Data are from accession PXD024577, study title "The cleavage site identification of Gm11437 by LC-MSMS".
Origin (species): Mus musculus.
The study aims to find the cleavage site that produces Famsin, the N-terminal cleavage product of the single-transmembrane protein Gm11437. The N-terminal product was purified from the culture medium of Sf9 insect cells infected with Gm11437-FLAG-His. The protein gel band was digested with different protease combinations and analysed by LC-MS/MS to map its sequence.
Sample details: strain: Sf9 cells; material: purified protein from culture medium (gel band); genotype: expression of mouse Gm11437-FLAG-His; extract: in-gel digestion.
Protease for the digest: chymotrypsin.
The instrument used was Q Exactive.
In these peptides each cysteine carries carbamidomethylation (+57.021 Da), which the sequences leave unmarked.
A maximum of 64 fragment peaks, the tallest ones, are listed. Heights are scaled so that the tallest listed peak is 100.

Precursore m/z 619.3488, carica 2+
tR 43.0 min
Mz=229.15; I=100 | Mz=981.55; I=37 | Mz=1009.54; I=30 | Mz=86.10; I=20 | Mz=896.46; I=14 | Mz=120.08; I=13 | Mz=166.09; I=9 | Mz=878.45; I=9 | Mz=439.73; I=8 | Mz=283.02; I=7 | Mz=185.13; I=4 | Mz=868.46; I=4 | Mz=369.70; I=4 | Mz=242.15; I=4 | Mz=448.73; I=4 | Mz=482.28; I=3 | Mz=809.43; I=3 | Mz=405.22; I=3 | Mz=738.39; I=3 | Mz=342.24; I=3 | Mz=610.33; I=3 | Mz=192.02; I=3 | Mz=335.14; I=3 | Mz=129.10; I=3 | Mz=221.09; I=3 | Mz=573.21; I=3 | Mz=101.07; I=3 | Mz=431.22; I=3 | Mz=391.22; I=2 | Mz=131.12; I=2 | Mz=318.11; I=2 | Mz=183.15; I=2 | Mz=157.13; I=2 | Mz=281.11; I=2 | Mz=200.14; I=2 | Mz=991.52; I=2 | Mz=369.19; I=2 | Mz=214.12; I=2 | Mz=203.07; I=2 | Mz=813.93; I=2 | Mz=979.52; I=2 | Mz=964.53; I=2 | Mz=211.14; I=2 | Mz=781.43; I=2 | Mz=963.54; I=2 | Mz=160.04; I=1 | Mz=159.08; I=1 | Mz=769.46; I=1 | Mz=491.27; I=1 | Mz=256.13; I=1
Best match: PDRLQQASLPL
Estimated confidence: 99%
Not ruled out: none in contention
Modified residues: none
Calculated mass: 1236.6826 Da
Error: +0.3 ppm
Bonds covered: 7 of 10
Source protein: Chymotrypsinogen A (P00766)
Position in protein: 152-162
Organism: Bos taurus
Measured neutral mass: 1236.683 Da
Termini: one end was not made by the enzyme
Order not shown by the fragments: P1-R3, P10-L11
Explained peaks:
L/I immonium	86.10
Q immonium	101.07
int(AS)	159.08
y2-H2O	211.14
y2	229.15
int(LQ)	242.15
y3	342.24
b3	369.19
b6++	369.70
b7++	405.22
b8-H2O++	439.73
b8++	448.73
b4	482.28
b5	610.33
b6	738.39
a7	781.43
b7	809.43
a8	868.46
b8-H2O	878.45
b8	896.46
a9	981.55
b9	1009.54